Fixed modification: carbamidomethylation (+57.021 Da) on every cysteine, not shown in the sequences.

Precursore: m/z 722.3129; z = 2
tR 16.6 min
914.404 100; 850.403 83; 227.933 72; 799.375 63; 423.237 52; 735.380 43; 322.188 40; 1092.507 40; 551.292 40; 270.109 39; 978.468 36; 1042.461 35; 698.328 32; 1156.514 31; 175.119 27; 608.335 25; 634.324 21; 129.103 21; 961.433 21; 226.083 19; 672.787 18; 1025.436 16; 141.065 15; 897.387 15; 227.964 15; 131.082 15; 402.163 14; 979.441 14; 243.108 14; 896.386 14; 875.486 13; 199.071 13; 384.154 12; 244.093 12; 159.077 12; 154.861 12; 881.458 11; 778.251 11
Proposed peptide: ASENQDTM[+15.9949]QTFR, probability 0.99
PTMs: oxidation on M8 | Monoisotopic mass: 1442.6096 Da | Error: +1.1 ppm | Explained intensity: 75% | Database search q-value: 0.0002
Fragment assignments: 131.082 a2; 141.065 b2-H2O; 159.077 b2; 175.119 y1; 226.083 EN-H2O internal; 243.108 NQ internal; 244.093 EN internal; 270.109 b3-H2O; 322.188 y2; 384.154 b4-H2O; 402.163 b4; 423.237 y3; 551.292 y4; 698.328 y5; 735.380 y6-CH4SO; 799.375 y6; 850.403 y7-CH4SO; 896.386 y7-H2O; 897.387 y7-NH3; 914.404 y7; 978.468 y8-CH4SO; 1025.436 y8-NH3; 1042.461 y8; 1092.507 y9-CH4SO; 1156.514 y9

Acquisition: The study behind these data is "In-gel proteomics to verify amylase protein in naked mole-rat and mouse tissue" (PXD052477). The study's record names Mus musculus and Heterocephalus glaber. Recorded for this sample: extract: in-gel tryptic digest. The digestion used trypsin. These are HCD spectra acquired on Orbitrap Exploris 480.